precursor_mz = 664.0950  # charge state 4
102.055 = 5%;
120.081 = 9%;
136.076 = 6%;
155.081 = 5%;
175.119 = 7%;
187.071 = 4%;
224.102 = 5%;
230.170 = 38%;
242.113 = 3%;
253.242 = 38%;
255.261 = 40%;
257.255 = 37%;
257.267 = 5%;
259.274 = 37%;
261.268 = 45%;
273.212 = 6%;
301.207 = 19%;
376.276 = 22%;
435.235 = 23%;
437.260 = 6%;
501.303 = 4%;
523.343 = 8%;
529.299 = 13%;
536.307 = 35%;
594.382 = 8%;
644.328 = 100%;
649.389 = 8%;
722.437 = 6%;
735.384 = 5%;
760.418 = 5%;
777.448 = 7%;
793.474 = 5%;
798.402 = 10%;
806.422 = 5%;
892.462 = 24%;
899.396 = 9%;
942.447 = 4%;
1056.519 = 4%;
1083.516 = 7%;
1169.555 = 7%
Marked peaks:
102.06 → immonium E
120.08 → immonium F
155.08 → internal PG
187.07 → internal GE
224.10 → internal PGS-H2O
230.17 → cleaved tag
242.11 → internal PGS
273.21 → a1+
301.21 → b1+
376.28 → y1+
501.30 → a3+
529.30 → b3+
536.31 → y2+
644.33 → b4+
649.39 → y3+
735.38 → internal FK(tmt)DD
760.42 → y4-NH3+
777.45 → y4+
798.40 → b6+
942.45 → b8+
Best candidate: (tmt)-APMDPGSGEAFK(tmt)DDQIC(cam)K(tmt), 99%
Modifications: a TMT 6/10/11-plex tag on the N-terminus, a TMT 6/10/11-plex tag on K12, carbamidomethylation on C17 and a TMT 6/10/11-plex tag on K18
Chemical formula: C106[13C]12H188N25[15N]3O36S2
Calculated monoisotopic mass: 2652.3496 Da
Explained intensity: 48%
Bonds covered: 9 of 17
Residues whose order the peaks leave open: P2-M3, P5-G6, S7-G8, E9-D14

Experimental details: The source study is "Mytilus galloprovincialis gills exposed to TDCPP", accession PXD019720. Species of origin: Mytilus galloprovincialis. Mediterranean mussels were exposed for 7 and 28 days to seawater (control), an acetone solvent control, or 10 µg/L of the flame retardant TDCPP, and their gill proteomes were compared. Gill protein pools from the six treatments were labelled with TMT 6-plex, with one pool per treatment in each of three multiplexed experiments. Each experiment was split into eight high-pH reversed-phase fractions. Gill proteins extracted in urea/thiourea/CHAPS, pooled (4 gills), acetone-precipitated, reduced, alkylated, trypsin-digested, TMT6plex-labelled, high-pH reversed-phase fractionated (8 fractions); nanoLC-MS/MS on an LTQ Orbitrap Elite. Enzyme: trypsin. Note that the instrument was LTQ Orbitrap Elite.